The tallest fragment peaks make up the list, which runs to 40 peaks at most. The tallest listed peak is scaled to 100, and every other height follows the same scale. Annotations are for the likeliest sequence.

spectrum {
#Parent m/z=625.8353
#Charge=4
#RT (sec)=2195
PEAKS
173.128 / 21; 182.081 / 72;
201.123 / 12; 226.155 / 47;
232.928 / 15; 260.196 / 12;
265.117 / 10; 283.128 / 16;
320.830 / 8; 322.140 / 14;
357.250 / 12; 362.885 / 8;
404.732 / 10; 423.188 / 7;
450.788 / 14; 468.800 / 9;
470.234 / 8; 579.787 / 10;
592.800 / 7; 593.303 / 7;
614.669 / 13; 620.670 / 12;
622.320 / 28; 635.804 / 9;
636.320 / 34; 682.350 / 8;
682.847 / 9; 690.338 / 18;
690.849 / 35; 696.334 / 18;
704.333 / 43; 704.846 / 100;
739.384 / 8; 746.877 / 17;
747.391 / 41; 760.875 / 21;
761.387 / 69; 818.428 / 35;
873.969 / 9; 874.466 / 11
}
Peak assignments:
  182.081 y1
  283.128 y2
  579.787 b10^2
  636.320 b11^2
  704.846 b12^2
  470.234 b12^3
  761.387 b13^2
  873.969 b15^2
  620.670 b16^3
  265.117 y2-H2O
  322.140 y3-H2O
  423.188 y4-H2O
  696.334 b12-NH3^2
  173.128 SL-CO internal
  201.123 SL internal
  226.155 PK internal
  874.466 b15^2 isotope
Sequence: LENEDRRSASLHLPKLSITGTY (90%)
Modifications: none
Formula: C108H178N32O36
Calculated mass: 2499.3082 Da
Mass error: +1.6 ppm
Share of listed intensity explained: 55%
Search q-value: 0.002
From protein: Alpha-1-antitrypsin (SERPINA1, P01009)
Protein positions: 300-321

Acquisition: The specimen is from Homo sapiens. Sample details: material: urine; method: CE-MS/MS, Orbitrap Velos, positive mode, HCD. No protease digestion was performed before the peptides were measured.